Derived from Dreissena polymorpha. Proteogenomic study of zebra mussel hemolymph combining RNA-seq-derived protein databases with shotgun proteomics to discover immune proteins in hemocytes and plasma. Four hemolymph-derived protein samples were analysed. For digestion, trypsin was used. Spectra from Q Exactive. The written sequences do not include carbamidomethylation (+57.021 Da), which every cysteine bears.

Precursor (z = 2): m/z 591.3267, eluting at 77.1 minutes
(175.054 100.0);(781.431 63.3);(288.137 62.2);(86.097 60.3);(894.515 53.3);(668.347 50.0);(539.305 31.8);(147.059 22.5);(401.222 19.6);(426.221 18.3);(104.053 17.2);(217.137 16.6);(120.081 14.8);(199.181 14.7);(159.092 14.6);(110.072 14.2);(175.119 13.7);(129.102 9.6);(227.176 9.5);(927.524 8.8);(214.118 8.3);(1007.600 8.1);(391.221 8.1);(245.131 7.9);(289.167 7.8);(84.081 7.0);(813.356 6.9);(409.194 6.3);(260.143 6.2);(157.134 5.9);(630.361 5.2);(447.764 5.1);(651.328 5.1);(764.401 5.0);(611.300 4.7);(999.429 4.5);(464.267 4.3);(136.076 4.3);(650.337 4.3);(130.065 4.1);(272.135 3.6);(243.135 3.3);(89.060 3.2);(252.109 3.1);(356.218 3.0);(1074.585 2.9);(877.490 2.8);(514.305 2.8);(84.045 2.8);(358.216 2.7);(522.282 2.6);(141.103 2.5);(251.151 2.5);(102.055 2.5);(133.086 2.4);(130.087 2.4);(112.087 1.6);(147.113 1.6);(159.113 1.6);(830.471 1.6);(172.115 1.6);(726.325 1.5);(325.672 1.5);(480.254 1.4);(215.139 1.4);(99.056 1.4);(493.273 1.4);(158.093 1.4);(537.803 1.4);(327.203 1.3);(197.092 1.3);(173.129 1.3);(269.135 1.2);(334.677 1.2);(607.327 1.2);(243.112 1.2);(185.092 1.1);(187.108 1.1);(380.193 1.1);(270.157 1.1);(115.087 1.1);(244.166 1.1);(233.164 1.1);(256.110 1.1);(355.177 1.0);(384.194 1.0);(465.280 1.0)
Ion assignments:
b1	175.054
y6	781.431
b2	288.137
L/I immonium	86.097
y7	894.515
y5	668.347
y4	539.305
a1	147.059
b3	401.222
y3	426.221
M immonium	104.053
internal-IL-CO	199.181
H immonium	110.072
y1	175.119
internal-IL	227.176
y8	1007.600
y6^2+	391.221
y3-NH3	409.194
a2	260.143
y7^2+	447.764
y6-NH3	764.401
y5-H2O	650.337
y2-NH3	272.135
internal-LE	243.135
internal-HN	252.109
internal-LLE	356.218
y7-NH3	877.490
b4	514.305
E-H2O immonium	84.045
y4-NH3	522.282
internal-IH	251.151
E immonium	102.055
R-NH3 immonium	112.087
y5-H2O^2+	325.672
internal-LE-CO	215.139
internal-LEIH	493.273
y1-NH3	158.093
y5^2+	334.677
internal-EIH	380.193
y4^2+	270.157
Interpretation: (carb)-MILLEIHNR
Confidence: highly likely
Other candidates: none in contention
Modifications: carbamylation on the N-terminus | Error: +0.2 ppm | Explained intensity: 77% | Cleavages seen: 7 of 8 | Protein: Arp2/3 complex 34 kDa subunit (DPMN_062582, A0A9D4C9Z3) | Precursor neutral mass: 1180.639 Da